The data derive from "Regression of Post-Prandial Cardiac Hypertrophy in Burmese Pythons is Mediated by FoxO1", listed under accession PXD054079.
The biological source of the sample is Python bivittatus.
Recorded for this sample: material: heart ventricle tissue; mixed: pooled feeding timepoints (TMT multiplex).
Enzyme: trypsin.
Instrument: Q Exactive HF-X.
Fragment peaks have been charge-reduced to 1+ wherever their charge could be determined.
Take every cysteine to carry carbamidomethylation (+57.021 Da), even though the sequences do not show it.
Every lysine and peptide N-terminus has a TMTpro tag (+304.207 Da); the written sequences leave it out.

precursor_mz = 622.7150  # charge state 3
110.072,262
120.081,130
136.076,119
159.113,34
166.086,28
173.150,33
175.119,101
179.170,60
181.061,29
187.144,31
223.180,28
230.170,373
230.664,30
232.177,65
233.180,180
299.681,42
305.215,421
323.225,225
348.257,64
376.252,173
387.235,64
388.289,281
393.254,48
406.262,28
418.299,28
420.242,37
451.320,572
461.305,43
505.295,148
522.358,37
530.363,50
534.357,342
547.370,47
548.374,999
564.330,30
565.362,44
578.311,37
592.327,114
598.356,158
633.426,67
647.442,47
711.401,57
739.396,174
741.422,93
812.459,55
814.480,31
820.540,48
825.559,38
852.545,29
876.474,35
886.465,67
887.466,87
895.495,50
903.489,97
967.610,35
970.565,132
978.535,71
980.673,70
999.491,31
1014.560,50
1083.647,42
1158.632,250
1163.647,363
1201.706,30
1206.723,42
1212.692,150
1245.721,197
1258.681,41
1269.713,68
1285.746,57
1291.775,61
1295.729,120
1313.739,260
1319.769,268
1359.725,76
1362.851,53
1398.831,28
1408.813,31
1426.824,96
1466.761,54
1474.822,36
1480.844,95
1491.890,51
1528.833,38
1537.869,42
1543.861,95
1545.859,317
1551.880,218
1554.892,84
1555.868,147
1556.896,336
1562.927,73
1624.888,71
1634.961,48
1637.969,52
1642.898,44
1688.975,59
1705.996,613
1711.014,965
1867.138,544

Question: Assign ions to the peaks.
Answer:
451.32,y1 +K
548.37,y2 +P
980.67,y3 +K
376.25,b1 +A
505.30,b2 +E
592.33,b3 +S
739.40,b4 +F
886.47,b5 +F
530.36,y2-18
348.26,a1
564.33,a3
711.40,a4
120.08,immonium F
305.22,whole tag

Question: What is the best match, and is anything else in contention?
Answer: AESFFKPK, 99%

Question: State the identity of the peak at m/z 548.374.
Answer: The ion y2 gives the peak at m/z 548.374; it corresponds to the last 2 residues (PK), charge 1+.

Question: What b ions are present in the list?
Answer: b1, b2, b3, b4 and b5.

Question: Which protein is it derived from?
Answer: Acylamino-acid-releasing enzyme (APEH, A0A9F2NGE1), residues 171 to 178.